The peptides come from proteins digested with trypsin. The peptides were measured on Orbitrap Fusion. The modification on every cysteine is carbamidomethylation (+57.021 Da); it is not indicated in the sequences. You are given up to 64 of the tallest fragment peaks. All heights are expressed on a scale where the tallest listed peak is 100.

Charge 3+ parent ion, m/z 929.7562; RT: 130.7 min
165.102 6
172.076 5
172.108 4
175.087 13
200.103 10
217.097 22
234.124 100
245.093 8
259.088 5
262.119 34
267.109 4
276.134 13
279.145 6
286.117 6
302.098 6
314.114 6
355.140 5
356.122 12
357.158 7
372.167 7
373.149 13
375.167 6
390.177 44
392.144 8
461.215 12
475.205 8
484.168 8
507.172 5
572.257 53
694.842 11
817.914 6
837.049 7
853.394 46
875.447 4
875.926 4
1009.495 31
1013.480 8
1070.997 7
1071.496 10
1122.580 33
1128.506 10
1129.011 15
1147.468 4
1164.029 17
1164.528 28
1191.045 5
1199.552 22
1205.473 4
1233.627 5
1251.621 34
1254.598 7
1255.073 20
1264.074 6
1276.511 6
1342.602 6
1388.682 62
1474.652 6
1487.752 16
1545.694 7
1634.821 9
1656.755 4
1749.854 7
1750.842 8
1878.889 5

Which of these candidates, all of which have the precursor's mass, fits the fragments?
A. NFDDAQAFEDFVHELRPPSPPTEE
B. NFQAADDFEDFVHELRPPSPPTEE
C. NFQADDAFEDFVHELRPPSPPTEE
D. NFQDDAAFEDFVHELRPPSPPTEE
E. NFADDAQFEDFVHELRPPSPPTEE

Choice B (NFQAADDFEDFVHELRPPSPPTEE).

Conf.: 0.99
Fragment annotation: 475.21 -> y4, 572.26 -> y5, 853.39 -> y8, 1009.50 -> y9, 1122.58 -> y10, 1251.62 -> y11, 1388.68 -> y12, 694.84 -> y12++, 1487.75 -> y13, 1634.82 -> y14, 817.91 -> y14++, 1749.85 -> y15, 1878.89 -> y16, 1013.48 -> y17++, 1071.00 -> y18++, 1128.51 -> y19++, 1164.03 -> y20++, 1199.55 -> y21++, 262.12 -> b2, 390.18 -> b3, 461.22 -> b4, 1255.07 -> y22-NH3++, 245.09 -> b2-NH3, 372.17 -> b3-H2O, 373.15 -> b3-NH3, 234.12 -> a2, 172.11 -> internal QA-CO, 200.10 -> internal QA, 267.11 -> internal HE, 276.13 -> internal FQ, 302.10 -> internal ADD, 392.14 -> internal DFE, 507.17 -> internal DDFE, 1071.50 -> y18++ isotope, 1129.01 -> y19++ isotope, 1164.53 -> y20++ isotope, 1750.84 -> y15 isotope